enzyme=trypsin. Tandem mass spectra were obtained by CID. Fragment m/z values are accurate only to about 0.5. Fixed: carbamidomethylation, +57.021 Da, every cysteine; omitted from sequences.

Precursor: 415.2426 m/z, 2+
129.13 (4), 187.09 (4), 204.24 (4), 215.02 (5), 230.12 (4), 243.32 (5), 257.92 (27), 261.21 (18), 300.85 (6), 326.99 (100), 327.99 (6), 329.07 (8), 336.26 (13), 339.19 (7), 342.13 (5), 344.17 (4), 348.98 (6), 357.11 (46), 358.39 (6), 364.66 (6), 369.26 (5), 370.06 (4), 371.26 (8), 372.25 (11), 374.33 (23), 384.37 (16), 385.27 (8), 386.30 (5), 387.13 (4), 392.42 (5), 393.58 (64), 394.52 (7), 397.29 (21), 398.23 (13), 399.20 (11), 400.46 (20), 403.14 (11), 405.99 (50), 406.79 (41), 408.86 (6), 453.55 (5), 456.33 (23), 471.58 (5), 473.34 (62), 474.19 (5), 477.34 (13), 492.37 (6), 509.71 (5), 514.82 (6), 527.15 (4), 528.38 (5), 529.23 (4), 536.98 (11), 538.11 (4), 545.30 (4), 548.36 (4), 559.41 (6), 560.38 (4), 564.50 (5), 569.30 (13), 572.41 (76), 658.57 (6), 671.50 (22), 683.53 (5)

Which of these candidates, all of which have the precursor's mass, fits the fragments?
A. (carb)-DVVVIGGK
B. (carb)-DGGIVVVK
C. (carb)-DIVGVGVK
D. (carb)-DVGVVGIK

A = (carb)-DVVVIGGK. Matches among the b and y ions: 12 for A, 4 for B, 6 for C and 5 for D.

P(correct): 0.85
Peak assignments: {"572.41": "y6", "473.34": "y5", "405.99": "precursor-H2O^2+", "357.11": "b3", "257.92": "b2", "456.33": "b4", "374.33": "y4", "671.50": "y7", "261.21": "y3", "569.30": "b5", "336.26": "y7^2+", "329.07": "a3", "339.19": "b3-H2O", "474.19": "y5 isotope", "683.53": "b7", "129.13": "y1-H2O", "230.12": "a2", "187.09": "y2-NH3", "204.24": "y2"}